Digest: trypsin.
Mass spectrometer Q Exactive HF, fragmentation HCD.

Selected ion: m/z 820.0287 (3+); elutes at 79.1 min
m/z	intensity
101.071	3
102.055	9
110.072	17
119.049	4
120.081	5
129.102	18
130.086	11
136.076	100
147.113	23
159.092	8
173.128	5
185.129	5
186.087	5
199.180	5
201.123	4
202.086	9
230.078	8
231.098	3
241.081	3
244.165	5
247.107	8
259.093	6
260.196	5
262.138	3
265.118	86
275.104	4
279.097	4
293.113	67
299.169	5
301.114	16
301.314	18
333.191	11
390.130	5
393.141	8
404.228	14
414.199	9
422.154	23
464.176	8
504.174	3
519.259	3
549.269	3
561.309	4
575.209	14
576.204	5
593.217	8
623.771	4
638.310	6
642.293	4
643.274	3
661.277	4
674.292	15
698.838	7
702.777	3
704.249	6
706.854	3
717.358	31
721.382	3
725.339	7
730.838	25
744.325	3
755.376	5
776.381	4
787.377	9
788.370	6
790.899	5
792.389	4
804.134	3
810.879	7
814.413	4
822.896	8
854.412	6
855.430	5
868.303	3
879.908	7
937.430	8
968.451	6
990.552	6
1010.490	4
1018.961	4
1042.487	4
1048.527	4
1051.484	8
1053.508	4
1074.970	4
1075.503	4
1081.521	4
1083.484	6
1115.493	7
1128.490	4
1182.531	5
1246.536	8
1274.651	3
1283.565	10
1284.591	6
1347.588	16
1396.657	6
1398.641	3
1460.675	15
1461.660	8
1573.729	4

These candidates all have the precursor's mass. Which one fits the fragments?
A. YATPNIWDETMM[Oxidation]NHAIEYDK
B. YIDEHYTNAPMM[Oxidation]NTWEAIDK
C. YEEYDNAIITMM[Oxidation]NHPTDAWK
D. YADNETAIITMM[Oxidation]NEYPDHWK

C, namely YEEYDNAIITMM[Oxidation]NHPTDAWK.

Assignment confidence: highly likely, 95%
Peak labels: 147.113 -> y1; 333.191 -> y2; 404.228 -> y3; 519.259 -> y4; 717.358 -> y6; 854.412 -> y7; 968.451 -> y8; 1115.493 -> y9; 1246.536 -> y10; 623.771 -> y10^2+; 1347.588 -> y11; 674.292 -> y11^2+; 1460.675 -> y12; 730.838 -> y12^2+; 1573.729 -> y13; 787.377 -> y13^2+; 822.896 -> y14^2+; 879.908 -> y15^2+; 937.430 -> y16^2+; 1018.961 -> y17^2+; 1083.484 -> y18^2+; 293.113 -> b2; 422.154 -> b3; 129.102 -> y1-H2O; 130.086 -> y1-NH3; 1182.531 -> y10-CH4SO; 642.293 -> y11-CH4SO^2+; 1396.657 -> y12-CH4SO; 698.838 -> y12-CH4SO^2+; 755.376 -> y13-CH4SO^2+; 790.899 -> y14-CH4SO^2+; 1051.484 -> y18-CH4SO^2+; 1074.970 -> y18-NH3^2+; 275.104 -> b2-H2O; 868.303 -> b7-NH3; 265.118 -> a2; 185.129 -> int. AI; 186.087 -> int. NA; 230.078 -> int. DN; 231.098 -> int. EE-CO; 241.081 -> int. EE-H2O; 259.093 -> int. EE; 279.097 -> int. YD; 299.169 -> int. NAI; 301.114 -> int. DNA; 393.141 -> int. YDN; 414.199 -> int. DNAI; 464.176 -> int. YDNA; 102.055 -> imm. E; 110.072 -> imm. H; 136.076 -> imm. Y; 159.092 -> imm. W